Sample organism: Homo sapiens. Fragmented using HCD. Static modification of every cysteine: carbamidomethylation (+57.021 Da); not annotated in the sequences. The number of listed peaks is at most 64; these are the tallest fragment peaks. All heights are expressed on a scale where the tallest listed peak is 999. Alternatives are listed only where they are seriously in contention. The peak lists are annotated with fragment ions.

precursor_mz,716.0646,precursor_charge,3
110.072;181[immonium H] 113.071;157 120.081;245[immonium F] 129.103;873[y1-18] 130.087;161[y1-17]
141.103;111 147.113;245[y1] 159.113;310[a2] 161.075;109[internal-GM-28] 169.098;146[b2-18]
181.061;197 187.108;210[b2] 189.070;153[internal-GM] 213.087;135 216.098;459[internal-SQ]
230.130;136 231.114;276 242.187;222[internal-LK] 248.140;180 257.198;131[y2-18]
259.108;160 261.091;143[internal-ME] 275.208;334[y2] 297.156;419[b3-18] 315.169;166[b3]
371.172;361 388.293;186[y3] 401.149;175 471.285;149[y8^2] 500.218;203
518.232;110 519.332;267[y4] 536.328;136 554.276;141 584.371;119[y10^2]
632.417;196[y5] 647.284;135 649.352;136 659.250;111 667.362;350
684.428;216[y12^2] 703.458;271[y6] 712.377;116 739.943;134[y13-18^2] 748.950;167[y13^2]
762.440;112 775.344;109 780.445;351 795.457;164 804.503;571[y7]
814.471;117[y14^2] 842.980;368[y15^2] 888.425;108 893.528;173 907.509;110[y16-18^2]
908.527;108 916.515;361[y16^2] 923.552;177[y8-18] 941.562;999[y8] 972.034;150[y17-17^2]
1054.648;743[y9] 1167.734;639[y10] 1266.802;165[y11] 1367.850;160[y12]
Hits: {"VSQFGMETVILHTALMLKK": 0.99}
Calculated monoisotopic mass: 2145.1690 Da
Precursor mass error: +1.4 ppm
Observed mass: 2145.172 Da
Residues whose order the peaks leave open: V1-S2